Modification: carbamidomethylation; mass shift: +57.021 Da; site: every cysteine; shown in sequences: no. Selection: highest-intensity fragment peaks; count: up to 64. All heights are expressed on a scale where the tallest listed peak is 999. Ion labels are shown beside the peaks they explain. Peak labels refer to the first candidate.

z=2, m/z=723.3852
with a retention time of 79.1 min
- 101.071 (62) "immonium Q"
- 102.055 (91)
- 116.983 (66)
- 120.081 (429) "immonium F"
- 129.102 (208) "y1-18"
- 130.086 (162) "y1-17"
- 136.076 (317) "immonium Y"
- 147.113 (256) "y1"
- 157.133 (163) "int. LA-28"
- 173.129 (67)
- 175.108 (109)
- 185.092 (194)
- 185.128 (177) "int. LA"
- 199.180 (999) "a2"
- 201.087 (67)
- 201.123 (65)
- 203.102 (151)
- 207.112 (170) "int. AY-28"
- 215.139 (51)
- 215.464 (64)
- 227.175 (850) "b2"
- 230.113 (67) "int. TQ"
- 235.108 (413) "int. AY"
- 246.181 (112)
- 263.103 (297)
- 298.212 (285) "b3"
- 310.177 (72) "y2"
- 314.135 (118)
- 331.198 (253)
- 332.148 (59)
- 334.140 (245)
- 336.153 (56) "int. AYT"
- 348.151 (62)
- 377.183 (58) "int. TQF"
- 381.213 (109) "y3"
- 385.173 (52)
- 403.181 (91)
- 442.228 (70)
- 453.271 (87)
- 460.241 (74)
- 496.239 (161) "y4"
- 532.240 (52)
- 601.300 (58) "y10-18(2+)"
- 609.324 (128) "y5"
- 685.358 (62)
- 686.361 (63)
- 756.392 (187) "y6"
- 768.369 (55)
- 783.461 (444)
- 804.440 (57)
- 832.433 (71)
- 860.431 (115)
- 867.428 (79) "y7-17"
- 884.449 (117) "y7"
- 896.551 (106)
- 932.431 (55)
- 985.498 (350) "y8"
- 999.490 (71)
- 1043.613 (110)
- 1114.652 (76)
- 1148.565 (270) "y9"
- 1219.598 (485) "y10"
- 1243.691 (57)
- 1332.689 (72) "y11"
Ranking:
1. ILAYTQFLDAYK (99%)
Formula: C70H104N14O19
Precursor error: -3.0 ppm
Intensity explained: 64%
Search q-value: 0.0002
Protein: PCI domain-containing protein (Esi_0007_0232, D8LRX3)
Protein positions: 327-338
Observed mass: 1444.756 Da
Order taken from the database: none

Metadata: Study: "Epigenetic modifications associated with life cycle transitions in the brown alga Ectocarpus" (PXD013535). Source organism: Ectocarpus siliculosus. Sample details: strain: Ec32; material: histones from isolated nuclei; extract: acid-extracted histones, SDS-PAGE gel band, protease digest. The protease here was trypsin. For these measurements the instrument was Q Exactive HF-X and fragmentation was done by HCD.